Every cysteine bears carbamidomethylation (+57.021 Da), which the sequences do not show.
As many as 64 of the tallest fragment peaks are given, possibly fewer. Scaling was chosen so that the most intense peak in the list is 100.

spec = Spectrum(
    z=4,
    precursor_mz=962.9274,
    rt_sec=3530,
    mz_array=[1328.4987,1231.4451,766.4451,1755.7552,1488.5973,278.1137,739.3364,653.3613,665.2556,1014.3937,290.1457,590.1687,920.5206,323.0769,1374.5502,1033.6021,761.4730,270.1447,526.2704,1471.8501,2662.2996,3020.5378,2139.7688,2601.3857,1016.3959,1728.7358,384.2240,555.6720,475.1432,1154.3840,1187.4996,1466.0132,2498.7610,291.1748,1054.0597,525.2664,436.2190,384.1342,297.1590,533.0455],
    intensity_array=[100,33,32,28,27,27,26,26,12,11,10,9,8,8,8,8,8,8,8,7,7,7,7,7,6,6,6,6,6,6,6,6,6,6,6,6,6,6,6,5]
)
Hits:
- YNPVTHLCCNDNPAVKPASPTAIPGCCDQSAYDR, 90%
Chemical formula: C160H246N48O55S4
Theoretical neutral mass: 3847.6811 Da
Backbone bonds with an ion: 9 of 33
Precursor neutral mass: 3847.680 Da
Fragment ions:
y2	290.1457
y6	739.3364
y8	1014.3937
y10	1231.4451
y11	1328.4987
b2	278.1137
b11	1374.5502
b12	1488.5973
b15	1755.7552
internal PTA	270.1447
internal KPAS	384.2240
internal PGCC	475.1432
internal PASPTA	525.2664
internal PGCCD	590.1687

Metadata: Peptides were produced with trypsin as the protease. What were the spectra measured on? Q Exactive.